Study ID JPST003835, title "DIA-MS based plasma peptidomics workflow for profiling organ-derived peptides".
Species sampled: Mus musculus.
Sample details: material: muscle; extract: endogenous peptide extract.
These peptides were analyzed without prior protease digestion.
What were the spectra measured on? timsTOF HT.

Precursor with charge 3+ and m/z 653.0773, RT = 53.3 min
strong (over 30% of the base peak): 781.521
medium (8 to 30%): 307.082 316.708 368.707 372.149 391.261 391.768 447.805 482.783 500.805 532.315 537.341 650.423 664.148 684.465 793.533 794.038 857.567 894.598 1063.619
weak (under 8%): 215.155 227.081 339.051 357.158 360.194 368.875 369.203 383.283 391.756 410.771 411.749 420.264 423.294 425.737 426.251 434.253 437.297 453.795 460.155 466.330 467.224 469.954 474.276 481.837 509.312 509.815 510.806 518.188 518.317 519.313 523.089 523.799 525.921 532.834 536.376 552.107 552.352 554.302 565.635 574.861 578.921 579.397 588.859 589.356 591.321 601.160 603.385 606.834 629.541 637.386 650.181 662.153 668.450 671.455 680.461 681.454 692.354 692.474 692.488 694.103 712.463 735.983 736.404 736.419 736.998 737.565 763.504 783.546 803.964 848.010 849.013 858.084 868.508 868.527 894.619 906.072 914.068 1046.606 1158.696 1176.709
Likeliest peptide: ENQLLRLPVLPPKLTLL [firm, 99%]
Mods: none
Calculated monoisotopic mass: 1956.2136 Da
Mass error: -1.8 ppm
Matched intensity: 54%
Bonds covered: 9 of 16
From protein: Mimecan (Ogn, Q62000)
Residues: 176-192
Protein's organism: Mus musculus
Residues whose order the peaks leave open: E1-N2, R6-L7, P12-L17
Ions assigned:
| m/z | ion |
|---|---|
| 368.707 | b6-H2O++ |
| 369.203 | b6-NH3++ |
| 372.149 | b3 |
| 391.261 | y7++ |
| 423.294 | internal LPVL |
| 425.737 | b7-NH3++ |
| 434.253 | b7++ |
| 447.805 | y8++ |
| 467.224 | b4-H2O |
| 474.276 | b8-NH3++ |
| 482.783 | b8++ |
| 523.799 | b9-NH3++ |
| 532.315 | b9++ |
| 537.341 | internal PPKLT |
| 588.859 | b10++ |
| 589.356 | b10++ isotope |
| 637.386 | b11++ |
| 650.423 | internal PPKLTL |
| 671.455 | y12-H2O++ |
| 680.461 | y12++ |
| 684.465 | y6 |
| 736.404 | b6-H2O |
| 736.998 | y13++ |
| 763.504 | y7-H2O |
| 781.521 | y7 |
| 793.533 | y14++ |
| 794.038 | y14++ isotope |
| 848.010 | b15-H2O++ |
| 857.567 | y15++ |
| 894.598 | y8 |
| 906.072 | y16-NH3++ |
| 1046.606 | b9-NH3 |
| 1063.619 | b9 |
| 1158.696 | b10-H2O |
| 1176.709 | b10 |